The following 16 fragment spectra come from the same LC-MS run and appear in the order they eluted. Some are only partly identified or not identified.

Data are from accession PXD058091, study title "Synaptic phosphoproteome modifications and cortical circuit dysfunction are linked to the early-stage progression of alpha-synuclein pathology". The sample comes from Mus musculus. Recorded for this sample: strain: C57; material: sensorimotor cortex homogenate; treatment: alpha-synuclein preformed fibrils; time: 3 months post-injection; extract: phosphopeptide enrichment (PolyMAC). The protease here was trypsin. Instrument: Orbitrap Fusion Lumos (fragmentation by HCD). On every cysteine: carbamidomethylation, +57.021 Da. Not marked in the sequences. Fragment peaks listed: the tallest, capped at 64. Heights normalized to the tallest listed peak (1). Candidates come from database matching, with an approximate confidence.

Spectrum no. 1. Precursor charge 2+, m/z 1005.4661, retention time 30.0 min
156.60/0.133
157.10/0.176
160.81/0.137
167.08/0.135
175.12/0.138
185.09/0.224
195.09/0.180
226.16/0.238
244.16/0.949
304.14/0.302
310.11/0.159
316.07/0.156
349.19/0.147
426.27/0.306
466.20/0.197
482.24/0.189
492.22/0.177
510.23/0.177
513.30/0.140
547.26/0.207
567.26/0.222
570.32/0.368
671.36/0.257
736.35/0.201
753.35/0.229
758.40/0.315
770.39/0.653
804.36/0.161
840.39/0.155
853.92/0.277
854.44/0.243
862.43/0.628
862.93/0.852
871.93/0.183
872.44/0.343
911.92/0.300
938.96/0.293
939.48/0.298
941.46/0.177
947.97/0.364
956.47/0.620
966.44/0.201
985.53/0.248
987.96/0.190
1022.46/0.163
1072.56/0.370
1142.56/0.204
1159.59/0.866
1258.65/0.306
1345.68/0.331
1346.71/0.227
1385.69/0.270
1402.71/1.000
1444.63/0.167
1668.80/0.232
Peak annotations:
1402.71 y15-H3PO4
244.16 y2
1159.59 y12-H3PO4
862.93 y18-H3PO4++ isotope
770.39 y16-H3PO4++
862.43 y18-H3PO4++
956.47 parent-H3PO4++
1072.56 y11-H3PO4
570.32 y6-H3PO4
872.44 y9-H3PO4
1345.68 y14-H3PO4
758.40 y8-H3PO4
426.27 y4-H3PO4
1258.65 y13-H3PO4
671.36 y7-H3PO4
985.53 y10-H3PO4
226.16 y2-H2O
753.35 b8
185.09 int. PS
567.26 b6
195.09 int. HG
510.23 b5
492.22 b5-H2O
840.39 b9
513.30 y5-H3PO4
167.08 int. PS-H2O
Proposed peptide: STPSHGSVSSLNSTGSLS(ph)PK
Assignment confidence: secure

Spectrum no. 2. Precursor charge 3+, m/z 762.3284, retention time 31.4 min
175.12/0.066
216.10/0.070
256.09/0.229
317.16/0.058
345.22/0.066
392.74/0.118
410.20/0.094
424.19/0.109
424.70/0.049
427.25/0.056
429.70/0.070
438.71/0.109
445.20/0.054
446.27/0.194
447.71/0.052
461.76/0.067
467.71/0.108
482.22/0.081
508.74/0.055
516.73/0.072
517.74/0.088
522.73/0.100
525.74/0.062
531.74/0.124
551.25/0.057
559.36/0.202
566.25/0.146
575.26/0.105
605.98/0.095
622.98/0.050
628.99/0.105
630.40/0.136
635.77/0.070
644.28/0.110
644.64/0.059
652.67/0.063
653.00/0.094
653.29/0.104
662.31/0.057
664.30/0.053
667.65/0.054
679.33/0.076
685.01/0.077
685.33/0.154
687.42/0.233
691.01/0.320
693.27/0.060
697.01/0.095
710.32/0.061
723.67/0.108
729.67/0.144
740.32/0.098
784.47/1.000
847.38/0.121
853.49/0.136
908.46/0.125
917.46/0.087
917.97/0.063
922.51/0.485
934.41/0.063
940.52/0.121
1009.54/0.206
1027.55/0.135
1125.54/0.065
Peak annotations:
784.47 y8
687.42 y7
256.09 b3-H3PO4
559.36 y5
446.27 y4
729.67 parent-H3PO4+++
853.49 y9-H3PO4
630.40 y6
1027.55 y11-H3PO4
531.74 b11-H3PO4++
940.52 y10-H3PO4
847.38 b9-H3PO4
392.74 y8++
424.19 b9-H3PO4++
467.71 b10-H3PO4++
575.26 b12-H3PO4++
216.10 int. SQ
345.22 y3
175.12 y1
1125.54 y11
934.41 b10-H3PO4
710.32 b8-H3PO4
644.64 y19+++
427.25 y9-H3PO4++
Proposed peptide: DAS(ph)PGRGSHSQSSS(ph)PGALTLGR
Assignment confidence: probable
Competing matches: DASPGRGS(ph)HSQSSS(ph)PGALTLGR [outside chance]

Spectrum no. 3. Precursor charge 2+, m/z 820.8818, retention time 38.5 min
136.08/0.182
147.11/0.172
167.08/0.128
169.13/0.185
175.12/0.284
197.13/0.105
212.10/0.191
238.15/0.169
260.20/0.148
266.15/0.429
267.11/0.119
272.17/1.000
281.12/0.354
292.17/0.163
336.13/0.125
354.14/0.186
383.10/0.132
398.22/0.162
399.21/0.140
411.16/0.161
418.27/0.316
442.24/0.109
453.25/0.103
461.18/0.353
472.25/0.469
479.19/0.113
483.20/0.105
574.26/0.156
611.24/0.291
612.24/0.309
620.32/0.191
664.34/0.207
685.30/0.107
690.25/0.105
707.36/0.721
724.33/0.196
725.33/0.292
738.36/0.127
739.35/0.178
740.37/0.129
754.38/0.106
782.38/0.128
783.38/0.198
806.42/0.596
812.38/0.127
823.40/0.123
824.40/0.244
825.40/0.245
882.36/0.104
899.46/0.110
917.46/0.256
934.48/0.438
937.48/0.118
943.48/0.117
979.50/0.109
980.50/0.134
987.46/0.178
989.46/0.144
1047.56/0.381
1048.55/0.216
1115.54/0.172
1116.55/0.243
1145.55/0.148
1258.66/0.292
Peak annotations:
707.36 y7
806.42 y8
934.48 y9
1047.56 y10
418.27 y4
1258.66 y12
917.46 y9-NH3
664.34 y13-H3PO4++
620.32 y6
147.11 y1
260.20 y2
383.10 b3
690.25 b6-NH3
453.25 int. PNLQ
Proposed peptide: QSS(ph)PNLQVSSDGTLK
Assignment confidence: probable
Competing matches: QS(ph)SPNLQVSSDGTLK [outside chance]

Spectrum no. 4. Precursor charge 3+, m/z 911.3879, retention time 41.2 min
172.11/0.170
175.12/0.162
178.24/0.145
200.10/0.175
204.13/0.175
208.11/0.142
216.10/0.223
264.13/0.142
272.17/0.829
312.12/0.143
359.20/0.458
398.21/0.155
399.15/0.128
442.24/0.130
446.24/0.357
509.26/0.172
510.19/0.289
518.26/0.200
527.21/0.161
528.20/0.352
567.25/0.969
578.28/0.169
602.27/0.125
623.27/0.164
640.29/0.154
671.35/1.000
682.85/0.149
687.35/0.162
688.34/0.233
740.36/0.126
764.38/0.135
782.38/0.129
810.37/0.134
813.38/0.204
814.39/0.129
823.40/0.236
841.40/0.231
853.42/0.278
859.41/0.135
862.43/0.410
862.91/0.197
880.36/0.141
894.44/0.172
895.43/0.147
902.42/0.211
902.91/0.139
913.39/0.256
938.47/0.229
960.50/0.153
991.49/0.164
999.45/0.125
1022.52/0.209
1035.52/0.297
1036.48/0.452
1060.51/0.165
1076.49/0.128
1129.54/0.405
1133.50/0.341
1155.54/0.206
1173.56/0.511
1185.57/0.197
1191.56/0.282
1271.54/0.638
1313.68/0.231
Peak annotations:
671.35 y6
567.25 y10++
272.17 y2
359.20 y3
446.24 y4
528.20 b5-NH3
1133.50 y10
1035.52 y10-H3PO4
913.39 b9-NH3
938.47 y9-H3PO4
216.10 int. SQ
518.26 y10-H3PO4++
200.10 b2
172.11 a2
175.12 y1
527.21 b5-H2O
640.29 b6-H2O
312.12 b3-NH3
740.36 y7-H3PO4
Proposed peptide: QAEDTISNASSQLSS(ph)PPTS(ph)PQSSPR
Assignment confidence: uncertain
Competing matches: QAEDTISNASSQLS(ph)SPPTS(ph)PQSSPR [outside chance]; QAEDTISNAS(ph)SQLSSPPTS(ph)PQSSPR [outside chance]

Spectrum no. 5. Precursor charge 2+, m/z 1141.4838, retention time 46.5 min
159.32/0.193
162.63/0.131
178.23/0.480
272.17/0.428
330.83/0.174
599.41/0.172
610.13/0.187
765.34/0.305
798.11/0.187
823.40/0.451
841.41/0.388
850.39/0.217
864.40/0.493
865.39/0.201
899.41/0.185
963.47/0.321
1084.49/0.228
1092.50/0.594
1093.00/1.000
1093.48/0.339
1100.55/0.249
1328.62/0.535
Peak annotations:
1093.00 parent-H3PO4++ isotope
1092.50 parent-H3PO4++
1328.62 y11
864.40 y7
963.47 y8
765.34 y6
Proposed peptide: TSDLSPEGS(ph)PMHVVCSQQSR
Assignment confidence: outside chance
Competing matches: T(ph)SDLSPEGSPMHVVCSQQSR [outside chance]; TS(ph)DLSPEGSPMHVVCSQQSR [outside chance]; TSDLS(ph)PEGSPMHVVCSQQSR [outside chance]

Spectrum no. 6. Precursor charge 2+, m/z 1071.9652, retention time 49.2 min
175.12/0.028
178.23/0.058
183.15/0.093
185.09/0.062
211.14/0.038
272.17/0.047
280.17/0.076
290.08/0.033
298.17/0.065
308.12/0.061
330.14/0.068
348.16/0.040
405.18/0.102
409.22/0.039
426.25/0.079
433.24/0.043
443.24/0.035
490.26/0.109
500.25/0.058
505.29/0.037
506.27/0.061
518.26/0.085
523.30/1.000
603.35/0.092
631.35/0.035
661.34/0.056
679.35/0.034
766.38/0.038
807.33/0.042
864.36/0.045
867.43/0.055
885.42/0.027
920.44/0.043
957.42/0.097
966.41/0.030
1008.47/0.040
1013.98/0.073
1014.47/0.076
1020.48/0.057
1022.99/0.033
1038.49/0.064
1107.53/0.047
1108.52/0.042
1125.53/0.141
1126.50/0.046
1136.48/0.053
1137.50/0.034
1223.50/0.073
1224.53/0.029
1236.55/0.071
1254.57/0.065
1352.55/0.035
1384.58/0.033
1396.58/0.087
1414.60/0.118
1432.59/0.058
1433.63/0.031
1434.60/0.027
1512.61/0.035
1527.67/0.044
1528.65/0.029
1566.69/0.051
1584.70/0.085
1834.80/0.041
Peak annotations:
523.30 y5
1125.53 y12-H3PO4
1414.60 y14-H3PO4
490.26 a5
405.18 int. PSYG
183.15 a2
603.35 a6
518.26 b5
1584.70 y16-H3PO4
426.25 y4
280.17 b3-H2O
1223.50 y12
330.14 int. PSY-H2O
298.17 b3
1254.57 y13-H3PO4
1038.49 y11-H3PO4
185.09 int. PS
308.12 int. SYG
506.27 y5-NH3
500.25 b5-H2O
867.43 y9-H3PO4
1136.48 y11
272.17 y2
864.36 y8
1527.67 y15-H3PO4
1834.80 y18-H3PO4
348.16 int. PSY
409.22 y4-NH3
211.14 b2
766.38 y8-H3PO4
1352.55 y13
631.35 b6
679.35 y7-H3PO4
290.08 int. CE
175.12 y1
Proposed peptide: LPSYGLCESGNTSSS(ph)PPGPR
Assignment confidence: probable
Competing matches: LPSYGLCESGNTS(ph)SSPPGPR [outside chance]; LPSYGLCESGNTSS(ph)SPPGPR [outside chance]

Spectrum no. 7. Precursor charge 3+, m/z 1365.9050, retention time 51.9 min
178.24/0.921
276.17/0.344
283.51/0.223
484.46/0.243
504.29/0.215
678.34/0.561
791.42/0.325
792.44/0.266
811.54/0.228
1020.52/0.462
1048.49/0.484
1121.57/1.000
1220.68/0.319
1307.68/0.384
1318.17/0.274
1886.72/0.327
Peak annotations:
1121.57 y10
678.34 y6
1048.49 b10
1020.52 y9
1307.68 y12
276.17 y2
791.42 y7
504.29 y4
Proposed peptide: TESVSEASTRPEGES(ph)DPEGADSSCNESVTTQLSSVETR
Assignment confidence: outside chance
Competing matches: TESVSEASTRPEGESDPEGADS(ph)SCNESVTTQLSSVETR [outside chance]; TESVSEASTRPEGESDPEGADSS(ph)CNESVTTQLSSVETR [outside chance]

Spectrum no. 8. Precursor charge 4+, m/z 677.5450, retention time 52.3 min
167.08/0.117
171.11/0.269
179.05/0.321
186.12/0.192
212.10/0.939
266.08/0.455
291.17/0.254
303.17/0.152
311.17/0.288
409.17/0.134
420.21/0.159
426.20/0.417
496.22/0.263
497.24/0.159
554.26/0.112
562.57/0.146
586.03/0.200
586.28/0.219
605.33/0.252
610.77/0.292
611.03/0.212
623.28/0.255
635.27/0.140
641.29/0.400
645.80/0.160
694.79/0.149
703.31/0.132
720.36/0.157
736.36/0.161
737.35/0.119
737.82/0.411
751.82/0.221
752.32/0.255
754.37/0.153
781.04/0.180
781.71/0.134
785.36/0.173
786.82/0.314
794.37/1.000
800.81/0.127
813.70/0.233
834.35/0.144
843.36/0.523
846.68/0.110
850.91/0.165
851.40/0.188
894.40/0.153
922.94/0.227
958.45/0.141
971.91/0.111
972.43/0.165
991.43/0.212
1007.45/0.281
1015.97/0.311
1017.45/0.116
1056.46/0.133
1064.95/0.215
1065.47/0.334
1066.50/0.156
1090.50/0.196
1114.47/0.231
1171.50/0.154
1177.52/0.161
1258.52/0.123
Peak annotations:
794.37 b9-NH3
843.36 y15-H3PO4++
426.20 int. PNVD
786.82 y14-H3PO4++
311.17 int. VPN
1007.45 y19-H3PO4++
171.11 b2
291.17 y3
605.33 y6
1114.47 y21-H3PO4++
1064.95 y20-H3PO4++
186.12 y2-H2O
645.80 y12-H3PO4++
497.24 int. PNVDA
420.21 y4
720.36 y7
1171.50 y22-H3PO4++
303.17 y6++
694.79 y12++
635.27 y11-H2O++
703.31 y7-NH3
554.26 int. PNVDAG
971.91 y18-H3PO4++
Proposed peptide: AVPNVDAGSIIS(ph)DTERS(ph)DDGKESGK
Assignment confidence: favoured
Competing matches: AVPNVDAGSIIS(ph)DT(ph)ERSDDGKESGK [outside chance]

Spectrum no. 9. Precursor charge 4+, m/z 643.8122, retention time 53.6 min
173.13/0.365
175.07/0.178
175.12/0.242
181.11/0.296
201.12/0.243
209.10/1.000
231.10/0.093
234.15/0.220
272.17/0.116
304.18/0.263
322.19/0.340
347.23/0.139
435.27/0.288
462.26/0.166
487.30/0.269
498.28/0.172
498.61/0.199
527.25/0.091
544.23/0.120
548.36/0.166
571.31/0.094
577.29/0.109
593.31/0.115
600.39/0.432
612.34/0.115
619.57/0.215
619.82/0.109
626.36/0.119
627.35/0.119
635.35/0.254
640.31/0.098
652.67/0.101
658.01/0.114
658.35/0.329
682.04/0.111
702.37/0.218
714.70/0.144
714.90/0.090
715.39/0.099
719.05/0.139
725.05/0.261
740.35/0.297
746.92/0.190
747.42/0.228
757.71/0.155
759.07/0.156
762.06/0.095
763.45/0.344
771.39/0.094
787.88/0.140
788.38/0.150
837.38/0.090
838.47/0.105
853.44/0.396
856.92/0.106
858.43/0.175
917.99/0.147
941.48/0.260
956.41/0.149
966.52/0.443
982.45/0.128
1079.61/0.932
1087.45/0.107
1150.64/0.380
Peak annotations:
600.39 y5
763.45 y6
487.30 y4
175.12 y1
747.42 y12++ isotope
498.61 y12+++ isotope
746.92 y12++
175.07 b2
498.28 y12+++
788.38 b14-H3PO4++ isotope
917.99 y15-H3PO4++
787.88 b14-H3PO4++
982.45 b9-H3PO4
640.31 b6
Proposed peptide: SSQSLHCLS(ph)PRQPNHYLQALR
Assignment confidence: probable
Probable co-eluting peptide: HALIIYDDLSK (2+, m/z 644.35): b2 209.10, y2 234.15, b3 322.19, y3 347.23, b4 435.27, y4 462.26, b5 548.36, y5 577.29, y6 740.35, y7 853.44, b8 941.48, y8 966.52, y9 1079.61, y10 1150.64

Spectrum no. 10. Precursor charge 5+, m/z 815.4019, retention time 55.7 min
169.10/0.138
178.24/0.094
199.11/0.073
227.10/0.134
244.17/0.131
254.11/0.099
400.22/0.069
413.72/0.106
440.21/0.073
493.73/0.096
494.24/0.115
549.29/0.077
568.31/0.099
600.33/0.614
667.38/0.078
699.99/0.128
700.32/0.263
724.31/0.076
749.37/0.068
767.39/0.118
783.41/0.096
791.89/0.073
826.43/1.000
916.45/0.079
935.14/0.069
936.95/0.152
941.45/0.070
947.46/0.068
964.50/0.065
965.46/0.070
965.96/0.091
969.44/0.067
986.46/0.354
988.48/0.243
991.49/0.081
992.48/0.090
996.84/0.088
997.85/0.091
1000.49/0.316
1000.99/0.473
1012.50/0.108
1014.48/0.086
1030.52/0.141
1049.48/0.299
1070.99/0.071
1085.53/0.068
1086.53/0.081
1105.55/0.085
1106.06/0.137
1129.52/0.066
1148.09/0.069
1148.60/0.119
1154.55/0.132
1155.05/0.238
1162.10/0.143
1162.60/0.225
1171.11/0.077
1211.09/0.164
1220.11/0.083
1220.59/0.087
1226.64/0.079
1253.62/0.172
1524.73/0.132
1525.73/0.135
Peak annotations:
826.43 y8
600.33 y6
1000.99 b19-H3PO4++ isotope
986.46 y9
1000.49 b19-H3PO4++
1049.48 b19++
700.32 b19+++ isotope
988.48 b9-H3PO4
1155.05 b21++ isotope
1162.60 b22-H3PO4++ isotope
1253.62 y12
1211.09 b22++
1162.10 b22-H3PO4++
169.10 b2
1106.06 b21-H3PO4++ isotope
1525.73 y15 isotope
227.10 int. PE
1154.55 b21++
1524.73 y15
244.17 y2
699.99 b19+++
494.24 y9++ isotope
413.72 y8++
493.73 y9++
996.84 b28+++
1105.55 b21-H3PO4++
1086.53 y10 isotope
549.29 b5
440.21 int. PSSPA
199.11 int. PT
400.22 int. KPSS
1085.53 y10
969.44 y9-NH3
Proposed peptide: APSHRPCLS(ph)PTRPTLGSSDPLIKPSSPAVCPEPATSPK
Assignment confidence: favoured
Competing matches: APSHRPCLSPTRPTLGS(ph)SDPLIKPSSPAVCPEPATSPK [outside chance]

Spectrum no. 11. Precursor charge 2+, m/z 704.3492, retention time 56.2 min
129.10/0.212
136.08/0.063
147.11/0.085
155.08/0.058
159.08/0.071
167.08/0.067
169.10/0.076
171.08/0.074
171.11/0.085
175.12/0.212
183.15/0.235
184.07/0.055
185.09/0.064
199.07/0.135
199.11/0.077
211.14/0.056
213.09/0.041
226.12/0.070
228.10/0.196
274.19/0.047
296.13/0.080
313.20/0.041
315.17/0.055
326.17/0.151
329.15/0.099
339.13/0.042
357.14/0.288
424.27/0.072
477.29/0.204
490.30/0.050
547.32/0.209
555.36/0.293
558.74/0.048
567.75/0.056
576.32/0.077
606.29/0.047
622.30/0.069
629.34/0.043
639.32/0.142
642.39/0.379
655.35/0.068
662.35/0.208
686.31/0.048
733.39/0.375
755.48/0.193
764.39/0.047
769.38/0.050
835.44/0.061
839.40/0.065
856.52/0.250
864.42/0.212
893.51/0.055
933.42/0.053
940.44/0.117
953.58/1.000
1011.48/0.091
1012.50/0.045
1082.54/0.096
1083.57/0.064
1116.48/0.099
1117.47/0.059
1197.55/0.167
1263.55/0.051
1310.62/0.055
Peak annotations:
953.58 y9
642.39 y6
555.36 y5
357.14 b4-H3PO4
856.52 y8
175.12 y1
477.29 y9++
228.10 b3-H3PO4
755.48 y7
1116.48 b11-H2O
171.11 int. PT-CO
199.11 int. PT
576.32 y11-H3PO4++
169.10 int. PA
159.08 b2
655.35 parent-H3PO4++
167.08 int. SP-H2O
185.09 int. SP
274.19 y2
Proposed peptide: TGS(ph)EPTLSPALVR
Assignment confidence: secure

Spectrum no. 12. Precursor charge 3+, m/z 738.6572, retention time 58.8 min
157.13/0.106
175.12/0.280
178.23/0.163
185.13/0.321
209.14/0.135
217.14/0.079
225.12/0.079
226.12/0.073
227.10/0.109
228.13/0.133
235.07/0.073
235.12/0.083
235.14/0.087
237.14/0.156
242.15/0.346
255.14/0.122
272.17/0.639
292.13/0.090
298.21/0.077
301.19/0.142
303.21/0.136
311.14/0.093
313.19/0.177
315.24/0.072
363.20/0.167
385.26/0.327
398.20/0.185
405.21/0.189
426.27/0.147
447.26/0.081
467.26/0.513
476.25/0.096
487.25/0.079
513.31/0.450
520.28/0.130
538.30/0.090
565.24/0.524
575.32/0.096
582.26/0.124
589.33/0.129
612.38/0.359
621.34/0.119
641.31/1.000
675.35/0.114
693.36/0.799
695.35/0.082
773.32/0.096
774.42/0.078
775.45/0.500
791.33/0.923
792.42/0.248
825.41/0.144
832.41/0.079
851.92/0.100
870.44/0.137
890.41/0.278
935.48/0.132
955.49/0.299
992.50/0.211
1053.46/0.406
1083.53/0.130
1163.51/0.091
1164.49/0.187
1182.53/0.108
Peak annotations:
272.17 y2
775.45 y6
513.31 y4
612.38 y5
385.26 y3
175.12 y1
992.50 y8
237.14 b2
825.41 b8
209.14 a2
935.48 y7
520.28 b5-H2O
255.14 y2-NH3
538.30 b5
Proposed peptide: HVTSLTGEDS(ph)DGCYVQLPR
Assignment confidence: probable

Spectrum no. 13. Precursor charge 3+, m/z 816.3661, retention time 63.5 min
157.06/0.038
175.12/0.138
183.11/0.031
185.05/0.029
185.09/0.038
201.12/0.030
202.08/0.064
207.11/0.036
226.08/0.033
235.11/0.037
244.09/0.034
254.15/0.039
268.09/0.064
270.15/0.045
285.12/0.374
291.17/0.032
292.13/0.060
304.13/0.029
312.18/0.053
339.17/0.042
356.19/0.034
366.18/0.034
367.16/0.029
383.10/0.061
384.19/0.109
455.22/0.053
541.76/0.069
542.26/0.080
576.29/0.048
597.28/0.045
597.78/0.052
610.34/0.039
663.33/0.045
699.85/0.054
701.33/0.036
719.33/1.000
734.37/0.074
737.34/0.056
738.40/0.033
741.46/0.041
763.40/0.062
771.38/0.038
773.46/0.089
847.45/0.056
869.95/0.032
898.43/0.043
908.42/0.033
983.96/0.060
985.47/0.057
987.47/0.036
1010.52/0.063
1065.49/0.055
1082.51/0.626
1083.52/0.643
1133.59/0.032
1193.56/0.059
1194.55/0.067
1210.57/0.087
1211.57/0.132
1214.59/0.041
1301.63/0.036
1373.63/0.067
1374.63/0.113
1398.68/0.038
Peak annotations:
1083.52 y9 isotope
1082.51 y9
285.12 b3-H3PO4
175.12 y1
384.19 b4-H3PO4
1210.57 y10
542.26 y9++ isotope
541.76 y9++
1194.55 y10-NH3 isotope
1373.63 y11
202.08 b2
383.10 b3
1193.56 y10-NH3
985.47 y8
1065.49 y9-NH3
312.18 y2
455.22 b5-H3PO4
597.78 y10-NH3++ isotope
597.28 y10-NH3++
898.43 y7
610.34 y5
738.40 y6
185.05 b2-NH3
Proposed peptide: SNT(ph)VASFSSLYQPSCQGQLHR
Assignment confidence: probable
Competing matches: S(ph)NTVASFSSLYQPSCQGQLHR [outside chance]
Probable co-eluting peptide: YAPSGFYIASGDISGK (2+, m/z 816.90): b2 235.11, y3 291.17, y7 663.33, y8 734.37, y9 847.45, y10 1010.52, y13 1301.63, y14 1398.68

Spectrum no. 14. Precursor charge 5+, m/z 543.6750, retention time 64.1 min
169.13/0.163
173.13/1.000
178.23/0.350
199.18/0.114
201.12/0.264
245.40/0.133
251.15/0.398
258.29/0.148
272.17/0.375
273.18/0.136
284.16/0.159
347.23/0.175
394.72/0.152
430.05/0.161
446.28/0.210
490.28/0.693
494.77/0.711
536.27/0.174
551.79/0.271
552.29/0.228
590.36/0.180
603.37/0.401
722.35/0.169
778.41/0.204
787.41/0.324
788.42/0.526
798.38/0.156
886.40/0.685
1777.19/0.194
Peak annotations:
490.28 b5
603.37 b6
251.15 b2
551.79 y9++
536.27 y4
798.38 b16-NH3++
Proposed peptide: HIPAALPVS(ph)GTLSSSNPDLLQSHHR
Assignment confidence: outside chance
Competing matches: HIPAALPVSGTLS(ph)SSNPDLLQSHHR [outside chance]; HIPAALPVSGTLSSS(ph)NPDLLQSHHR [outside chance]; HIPAALPVSGTLSS(ph)SNPDLLQSHHR [outside chance]

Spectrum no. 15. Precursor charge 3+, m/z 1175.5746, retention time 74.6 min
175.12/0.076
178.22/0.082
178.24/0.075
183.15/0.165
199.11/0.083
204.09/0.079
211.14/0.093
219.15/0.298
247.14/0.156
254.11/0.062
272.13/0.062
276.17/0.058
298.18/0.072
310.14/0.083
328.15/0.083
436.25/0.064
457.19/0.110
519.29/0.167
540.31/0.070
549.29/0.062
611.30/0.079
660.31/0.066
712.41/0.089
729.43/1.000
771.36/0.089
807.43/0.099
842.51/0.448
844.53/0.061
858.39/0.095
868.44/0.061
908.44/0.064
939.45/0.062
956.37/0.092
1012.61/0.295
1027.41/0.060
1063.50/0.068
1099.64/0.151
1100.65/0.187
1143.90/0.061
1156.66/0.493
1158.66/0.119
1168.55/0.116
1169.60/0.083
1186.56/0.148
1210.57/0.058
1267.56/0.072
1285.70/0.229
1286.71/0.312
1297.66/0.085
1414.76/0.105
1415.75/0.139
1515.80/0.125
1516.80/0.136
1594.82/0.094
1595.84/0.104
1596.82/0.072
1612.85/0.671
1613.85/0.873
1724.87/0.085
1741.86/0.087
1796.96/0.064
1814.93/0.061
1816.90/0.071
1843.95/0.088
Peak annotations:
729.43 y7
1613.85 y16 isotope
1612.85 y16
1156.66 y12
842.51 y8
1286.71 y13 isotope
219.15 a2
1012.61 y10
1285.70 y13
519.29 y5
183.15 int. PL-CO
247.14 b2
1099.64 y11
1186.56 b11-H3PO4
1415.75 y14 isotope
1516.80 y15 isotope
1515.80 y15
457.19 int. EPTE
1414.76 y14
1595.84 y16-NH3
858.39 b8-H3PO4
1594.82 y16-H2O
211.14 int. PL
956.37 b8
712.41 y7-NH3
1724.87 y17-NH3
328.15 int. TEP
199.11 int. PT
175.12 y1
298.18 int. PLS
1027.41 b9
276.17 y2
Proposed peptide: FVSDS(ph)PKDAKEPLSTTEPTEEGSGILPLGSVTR
Assignment confidence: favoured
Competing matches: FVS(ph)DSPKDAKEPLSTTEPTEEGSGILPLGSVTR [outside chance]

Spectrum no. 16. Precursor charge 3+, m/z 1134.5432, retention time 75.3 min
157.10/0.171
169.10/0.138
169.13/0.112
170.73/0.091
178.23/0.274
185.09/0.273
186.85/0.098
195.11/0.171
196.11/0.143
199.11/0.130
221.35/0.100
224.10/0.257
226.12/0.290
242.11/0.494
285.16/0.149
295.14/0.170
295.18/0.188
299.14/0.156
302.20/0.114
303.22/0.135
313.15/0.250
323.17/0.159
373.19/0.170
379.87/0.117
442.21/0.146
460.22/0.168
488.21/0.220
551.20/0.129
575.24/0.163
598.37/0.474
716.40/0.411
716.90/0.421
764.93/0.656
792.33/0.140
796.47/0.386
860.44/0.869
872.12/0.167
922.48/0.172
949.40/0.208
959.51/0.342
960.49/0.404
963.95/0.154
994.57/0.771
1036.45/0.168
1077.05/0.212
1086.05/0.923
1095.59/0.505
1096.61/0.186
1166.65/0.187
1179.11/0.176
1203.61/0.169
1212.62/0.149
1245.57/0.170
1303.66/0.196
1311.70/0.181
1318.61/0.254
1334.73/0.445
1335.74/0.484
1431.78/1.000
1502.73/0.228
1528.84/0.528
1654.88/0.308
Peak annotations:
1431.78 y14
994.57 y9
764.93 y15++
1528.84 y15
242.11 b3
1335.74 y13 isotope
598.37 y5
1334.73 y13
716.40 y14++
796.47 y7
1654.88 y17-H3PO4
226.12 int. PGA
185.09 b2
224.10 b3-H2O
313.15 b4
488.21 int. PGAFD
949.40 b10
1166.65 y11
157.10 a2
195.11 int. PP
295.14 b4-H2O
373.19 int. PGAF
1245.57 b14-H2O
460.22 b5
575.24 b6
285.16 a4
442.21 b5-H2O
169.10 int. PA
303.22 y2
199.11 int. TP
Proposed peptide: SPGAFDMSGVGGSLAESVGS(ph)PPPAATPTPTPPTRK
Assignment confidence: favoured
Competing matches: SPGAFDMSGVGGSLAES(ph)VGSPPPAATPTPTPPTRK [outside chance]; SPGAFDMSGVGGS(ph)LAESVGSPPPAATPTPTPPTRK [outside chance]